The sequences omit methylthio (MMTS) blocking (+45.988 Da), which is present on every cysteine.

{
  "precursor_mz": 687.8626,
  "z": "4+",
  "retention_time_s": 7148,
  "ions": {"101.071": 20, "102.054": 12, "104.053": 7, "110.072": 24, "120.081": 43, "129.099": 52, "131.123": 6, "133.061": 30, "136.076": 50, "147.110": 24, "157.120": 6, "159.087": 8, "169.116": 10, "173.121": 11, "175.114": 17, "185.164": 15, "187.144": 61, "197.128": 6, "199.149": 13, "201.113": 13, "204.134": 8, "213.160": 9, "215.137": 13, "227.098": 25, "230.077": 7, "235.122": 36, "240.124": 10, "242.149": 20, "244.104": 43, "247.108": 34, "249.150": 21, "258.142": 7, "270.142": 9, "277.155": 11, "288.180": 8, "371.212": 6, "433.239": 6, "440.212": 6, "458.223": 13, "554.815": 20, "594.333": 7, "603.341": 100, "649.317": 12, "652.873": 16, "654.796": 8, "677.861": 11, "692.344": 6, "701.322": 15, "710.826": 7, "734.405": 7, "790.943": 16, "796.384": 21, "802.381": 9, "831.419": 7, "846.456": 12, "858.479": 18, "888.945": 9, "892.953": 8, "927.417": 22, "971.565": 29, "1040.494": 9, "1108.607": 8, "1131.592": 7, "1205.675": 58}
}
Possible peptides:
  DQAEKEPELQLYVPHLQNNTILR: fairly high
PTMs: none
Precursor error: -1.1 ppm
Explained intensity: 39%
Bonds covered: 10 of 22
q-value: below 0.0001
Taxon: Gallus gallus
Precursor neutral mass: 2747.421 Da
Order not shown by the fragments: D1-E6, P7-E8, Q17-R23
Peak annotations: imm. Q (101.071) | imm. E (102.054) | imm. H (110.072) | imm. Y (136.076) | int(AEKE) (458.223) | y_9 2+ (554.815) | y_10-H2O 2+ (594.333) | y_10 2+ (603.341) | y_11 2+ (652.873) | b_6 (701.322) | y_12 2+ (734.405) | y_13 2+ (790.943) | y_14-NH3 2+ (846.456) | y_7 (858.479) | b_8 (927.417) | y_8 (971.565) | b_9 (1040.494) | y_9 (1108.607) | y_10 (1205.675)

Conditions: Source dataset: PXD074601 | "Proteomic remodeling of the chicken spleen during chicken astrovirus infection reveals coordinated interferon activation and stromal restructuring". Sample origin: Gallus gallus. Recorded for this sample: strain: specific-pathogen-free White Leghorn; material: spleen; time: 4 days post-infection. The proteins were cleaved with trypsin. Acquisition instrument: Q Exactive.